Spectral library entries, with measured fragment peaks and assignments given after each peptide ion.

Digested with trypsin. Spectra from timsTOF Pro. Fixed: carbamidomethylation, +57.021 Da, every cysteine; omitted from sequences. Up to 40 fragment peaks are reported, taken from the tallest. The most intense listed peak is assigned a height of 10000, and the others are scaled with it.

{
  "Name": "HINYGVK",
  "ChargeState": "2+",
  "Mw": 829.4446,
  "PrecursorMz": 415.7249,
  "peaks": [[223.152,2747,"a2"],[228.060,1359],[233.140,1462,"b2-H2O"],[250.115,1537],[251.057,2059],[251.150,2598,"b2"],[278.113,2239],[303.198,2671,"y3"],[316.180,1956],[318.109,1716],[330.153,1656],[335.131,2358,"internal-NYG"],[346.133,1373],[347.178,10000,"b3-H2O"],[365.186,2328,"b3"],[399.219,1970],[400.141,2462],[403.203,1851],[413.207,1433],[448.215,1956,"internal-INYG"],[466.259,2224,"y4"],[467.544,1359],[471.225,2239],[472.182,2791],[483.152,1343],[488.126,1448],[500.245,3687],[501.259,2732],[528.253,2881,"b4"],[540.099,1865],[548.285,2627],[554.346,2224],[557.272,3745,"a5"],[557.286,1508],[580.300,3059,"y5"],[585.271,7417,"b5"],[586.285,1761],[646.386,1462],[676.343,1522],[814.416,1388]]
}
Match confidence: high, 90%

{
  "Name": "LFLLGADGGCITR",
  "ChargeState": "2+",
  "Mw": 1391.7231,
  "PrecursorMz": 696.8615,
  "peaks": [[233.159,1532,"a2"],[260.104,1302],[261.157,2385,"b2"],[330.107,553],[331.142,544,"internal-GCI"],[355.231,567,"internal-LLGA"],[370.156,764],[374.241,2493,"b3"],[375.238,1392],[440.204,581],[487.320,703,"b4"],[515.340,759],[550.712,923],[560.228,553],[577.327,628],[587.382,581],[606.296,619,"y5"],[634.277,586],[635.374,619],[663.315,5083,"y6"],[665.318,600],[670.305,980],[675.323,994],[763.443,839],[778.346,3608,"y7"],[783.321,731],[785.331,862],[849.384,3416,"y8"],[906.407,10000,"y9"],[908.275,548],[930.397,558],[931.384,900],[931.409,1218],[979.515,609],[1001.432,735],[1002.440,1613,"y10-NH3"],[1004.424,609],[1019.485,5220,"y10"],[1035.519,558],[1132.563,2544,"y11"]]
}
Match confidence: very high, 99%

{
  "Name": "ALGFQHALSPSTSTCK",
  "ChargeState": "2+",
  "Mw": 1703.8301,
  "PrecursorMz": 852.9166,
  "peaks": [[406.239,2590],[510.283,2564],[534.305,2820],[541.238,3590],[594.786,2539,"y11(2+)"],[616.228,2897],[626.072,2873],[627.333,4333],[647.311,4921],[654.329,5127,"b6"],[658.819,5846,"y12(2+)"],[659.302,3436],[705.355,3103],[725.367,10000,"b7"],[729.822,2873],[733.339,3436],[741.357,4921],[741.387,5360],[760.863,2693,"y14(2+)"],[761.357,5614],[780.344,3360,"y7"],[781.348,6461],[827.345,3640],[832.846,2717],[835.892,2616],[838.453,7693,"b8"],[843.901,7412,"precursor-H2O(2+)"],[844.881,2770],[844.911,9026],[854.544,2923],[856.018,3360],[856.146,3206],[867.382,7693,"y8"],[925.489,2897,"b9"],[980.464,5820,"y9"],[1093.566,2820],[1189.567,8588],[1190.529,3000],[1258.596,3180],[1398.688,3050,"b14"]]
}
Match confidence: very high, 99%

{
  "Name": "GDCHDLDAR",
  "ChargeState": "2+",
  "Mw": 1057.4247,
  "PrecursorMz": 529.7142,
  "peaks": [[253.070,4170],[254.190,4304],[278.568,7129],[285.094,5742],[302.132,4216],[303.634,4080],[355.168,4485,"y6-NH3(2+)"],[434.184,4438],[439.284,3901],[440.277,3811],[443.691,5112,"y7(2+)"],[444.196,5249,"y7(2+) 13C"],[465.714,5200],[466.517,4395],[470.228,6997],[472.757,5024],[474.263,4575,"y4"],[478.193,4709],[481.197,10000],[490.703,5918],[506.147,4575],[511.700,9463],[521.249,4395],[525.200,6997],[578.332,3633],[585.173,6636,"b5"],[589.285,4709,"y5"],[613.274,4438],[688.231,3723],[710.359,3945],[711.248,4036],[726.340,6279,"y6"],[734.229,3767],[753.353,5112],[755.421,5918],[797.398,3901],[829.342,4978],[855.453,5381],[864.360,4888],[904.481,4126]]
}
Match confidence: very high, 98%